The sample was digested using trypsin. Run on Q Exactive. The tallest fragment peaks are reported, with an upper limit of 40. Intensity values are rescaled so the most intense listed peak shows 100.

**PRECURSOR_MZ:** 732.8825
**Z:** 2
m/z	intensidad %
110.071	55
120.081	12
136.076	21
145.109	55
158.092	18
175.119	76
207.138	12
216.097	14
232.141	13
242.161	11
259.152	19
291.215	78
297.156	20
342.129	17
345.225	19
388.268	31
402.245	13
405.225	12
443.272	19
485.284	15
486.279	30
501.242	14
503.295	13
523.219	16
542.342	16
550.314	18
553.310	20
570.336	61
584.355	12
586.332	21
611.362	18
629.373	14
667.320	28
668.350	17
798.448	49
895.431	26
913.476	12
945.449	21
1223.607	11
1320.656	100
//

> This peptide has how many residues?
11 amino acid residues.

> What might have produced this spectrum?
[iTRAQ4plex]-PYFDVEPAQVR
Reliability: confident, 99%
Alternative assignments: n/a

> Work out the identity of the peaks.
175.119 [y1] | 402.245 [y3] | 570.336 [y5] | 798.448 [y7] | 913.476 [y8] | 1223.607 [y10] | 242.161 [b1] | 405.225 [b2] | 667.320 [b4] | 895.431 [b6] | 158.092 [y1-NH3] | 553.310 [y5-NH3] | 297.156 [int(PAQ)] | 120.081 [Imm-F] | 136.076 [Imm-Y] | 145.109 [tag ion]

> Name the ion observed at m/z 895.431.
The peak at m/z 895.431 is b6: the first 6 residues (PYFDVE), charge 1+.

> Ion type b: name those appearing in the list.
b1, b2, b4 and b6.

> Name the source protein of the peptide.
Protein YIPF3 (Yipf3, Q3UDR8), residues 117 to 127.